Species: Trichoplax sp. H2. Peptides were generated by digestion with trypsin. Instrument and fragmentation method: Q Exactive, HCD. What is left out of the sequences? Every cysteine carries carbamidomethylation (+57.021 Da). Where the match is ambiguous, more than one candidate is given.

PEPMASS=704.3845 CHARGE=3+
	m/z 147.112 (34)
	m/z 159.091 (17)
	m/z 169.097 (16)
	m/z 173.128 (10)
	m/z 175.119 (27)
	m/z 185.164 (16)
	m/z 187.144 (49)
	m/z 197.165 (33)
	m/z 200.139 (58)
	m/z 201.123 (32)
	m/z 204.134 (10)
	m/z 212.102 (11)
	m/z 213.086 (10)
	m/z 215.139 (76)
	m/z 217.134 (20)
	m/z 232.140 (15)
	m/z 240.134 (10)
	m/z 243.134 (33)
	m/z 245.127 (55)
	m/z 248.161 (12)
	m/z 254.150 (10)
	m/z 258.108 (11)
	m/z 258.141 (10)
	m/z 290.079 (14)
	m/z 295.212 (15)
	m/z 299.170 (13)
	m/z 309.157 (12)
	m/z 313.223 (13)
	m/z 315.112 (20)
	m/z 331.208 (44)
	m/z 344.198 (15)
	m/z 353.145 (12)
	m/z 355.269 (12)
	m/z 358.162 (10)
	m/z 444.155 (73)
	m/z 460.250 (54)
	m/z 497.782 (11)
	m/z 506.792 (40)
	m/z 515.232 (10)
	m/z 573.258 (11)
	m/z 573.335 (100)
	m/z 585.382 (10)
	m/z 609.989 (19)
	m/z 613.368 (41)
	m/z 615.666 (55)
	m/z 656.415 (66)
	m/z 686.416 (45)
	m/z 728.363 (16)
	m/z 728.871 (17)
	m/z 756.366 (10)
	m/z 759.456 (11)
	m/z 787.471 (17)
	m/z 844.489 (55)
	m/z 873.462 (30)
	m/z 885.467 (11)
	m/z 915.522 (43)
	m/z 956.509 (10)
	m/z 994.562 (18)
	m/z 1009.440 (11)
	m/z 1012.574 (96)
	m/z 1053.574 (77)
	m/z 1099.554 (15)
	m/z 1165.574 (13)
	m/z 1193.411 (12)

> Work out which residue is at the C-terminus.
R (arginine).

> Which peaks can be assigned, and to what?
169.097  internal PA
175.119  y1
187.144  internal TI-CO
200.139  b2
215.139  internal TI
217.134  internal PF-CO
232.140  y2
243.134  internal IE
245.127  internal PF
254.150  internal VPG
290.079  internal CE
295.212  b3-H2O
313.223  b3
315.112  internal PGC
331.208  y3
344.198  internal PFV
444.155  internal PGCE
460.250  y4
497.782  y10-H2O^2
506.792  y10^2
573.335  y5
656.415  b6
686.416  y6
728.363  y14^2
787.471  y7
844.489  y8
915.522  y9
956.509  y18^2
994.562  y10-H2O
1012.574  y10
1099.554  b10

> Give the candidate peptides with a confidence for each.
AKLPFVPGCEPAGTIIEVGR (0.99)

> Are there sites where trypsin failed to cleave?
1 altogether: after K2.

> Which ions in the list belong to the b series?
b2, b3, b6 and b10.

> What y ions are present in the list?
y1, y2, y3, y4, y5, y6, y7, y8, y9, y10, y14 and y18.